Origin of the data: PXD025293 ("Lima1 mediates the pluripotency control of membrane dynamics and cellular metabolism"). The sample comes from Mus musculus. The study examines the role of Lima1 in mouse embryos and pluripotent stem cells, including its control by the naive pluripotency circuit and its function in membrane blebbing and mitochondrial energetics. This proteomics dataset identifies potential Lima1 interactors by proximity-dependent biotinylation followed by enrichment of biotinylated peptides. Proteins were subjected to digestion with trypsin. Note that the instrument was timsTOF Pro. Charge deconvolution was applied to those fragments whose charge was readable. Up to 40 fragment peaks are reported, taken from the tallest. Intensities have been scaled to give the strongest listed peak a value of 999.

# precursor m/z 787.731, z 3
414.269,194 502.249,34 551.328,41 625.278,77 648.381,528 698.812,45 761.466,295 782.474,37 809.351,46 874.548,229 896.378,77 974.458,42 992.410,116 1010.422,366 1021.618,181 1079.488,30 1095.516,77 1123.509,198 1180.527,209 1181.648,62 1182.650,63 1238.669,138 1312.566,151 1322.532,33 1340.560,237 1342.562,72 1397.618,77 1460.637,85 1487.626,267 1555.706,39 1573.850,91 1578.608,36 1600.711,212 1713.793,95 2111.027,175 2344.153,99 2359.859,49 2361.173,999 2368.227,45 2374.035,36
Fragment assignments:
  414.269 y4
  551.328 y5 +H
  648.381 y6 +P
  761.466 y7 +L
  874.548 y8 +L
  1021.618 y9 +F
  1181.648 y10 +C(+57.02)
  1238.669 y11 +G
  2111.027 y18
  502.249 b4
  809.351 b6 +C(+57.02)F
  896.378 b7 +S
  1010.422 b8 +N
  1123.509 b9 +L
  1180.527 b10 +G
  1340.560 b11 +C(+57.02)
  1487.626 b12 +F
  1600.711 b13 +L
  1713.793 b14 +L
  974.458 b16 2+ +PH
  992.410 b8-H2O
  1095.516 a9
  1312.566 a11
  2361.173 precursor
  1182.650 y10 isotope
Proposed peptide: HIHNC(+57.02)FSNLGC(+57.02)FLLPHPGLK (confident)
Modifications: carbamidomethylation on C5 and carbamidomethylation on C11
Backbone bonds with an ion: 13 of 19
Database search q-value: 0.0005
Measured neutral mass: 2360.171 Da